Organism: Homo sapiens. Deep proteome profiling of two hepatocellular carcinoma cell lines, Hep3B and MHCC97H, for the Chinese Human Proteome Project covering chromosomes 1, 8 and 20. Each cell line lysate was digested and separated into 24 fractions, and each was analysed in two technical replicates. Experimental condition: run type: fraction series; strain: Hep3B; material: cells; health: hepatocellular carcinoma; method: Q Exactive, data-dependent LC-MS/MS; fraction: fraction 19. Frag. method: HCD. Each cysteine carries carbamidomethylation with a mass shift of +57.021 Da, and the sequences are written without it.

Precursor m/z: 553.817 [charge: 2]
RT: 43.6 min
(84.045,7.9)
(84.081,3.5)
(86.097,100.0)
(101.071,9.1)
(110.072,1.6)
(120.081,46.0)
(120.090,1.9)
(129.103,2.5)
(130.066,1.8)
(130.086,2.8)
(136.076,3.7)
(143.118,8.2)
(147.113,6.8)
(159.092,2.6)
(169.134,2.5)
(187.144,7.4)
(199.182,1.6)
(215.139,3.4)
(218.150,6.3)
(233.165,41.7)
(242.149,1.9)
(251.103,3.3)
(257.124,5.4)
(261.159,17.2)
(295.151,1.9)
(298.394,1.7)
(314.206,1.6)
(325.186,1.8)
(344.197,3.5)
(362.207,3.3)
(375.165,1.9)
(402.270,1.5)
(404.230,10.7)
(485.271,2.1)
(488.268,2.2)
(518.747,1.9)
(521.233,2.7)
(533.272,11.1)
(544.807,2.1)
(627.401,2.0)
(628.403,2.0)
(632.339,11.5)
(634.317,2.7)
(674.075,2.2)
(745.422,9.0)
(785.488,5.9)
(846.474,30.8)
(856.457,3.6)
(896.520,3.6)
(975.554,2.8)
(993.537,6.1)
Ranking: {"LFTLVEWAK": "almost certain"}
Mods: none
Molecular formula: C55H83N11O13
Monoisotopic mass: 1105.6172 Da
Matched intensity: 81%
Measured neutral mass: 1105.619 Da
Residues the ladder does not order: none
Matched peaks:
86.10 Imm-L/I
120.08 Imm-F
233.17 a2
846.47 y7
261.16 b2
632.34 y5
533.27 y4
404.23 y3
745.42 y6
84.05 Imm-E-H2O
187.14 int. TL-CO
147.11 y1
218.15 y2
993.54 y8
344.20 b3-H2O
84.08 Imm-K-NH3
215.14 int. TL
362.21 b3
130.09 y1-NH3
159.09 Imm-W
129.10 y1-H2O
488.27 y8-H2O 2+
544.81 precursor-H2O 2+
314.21 int. TLV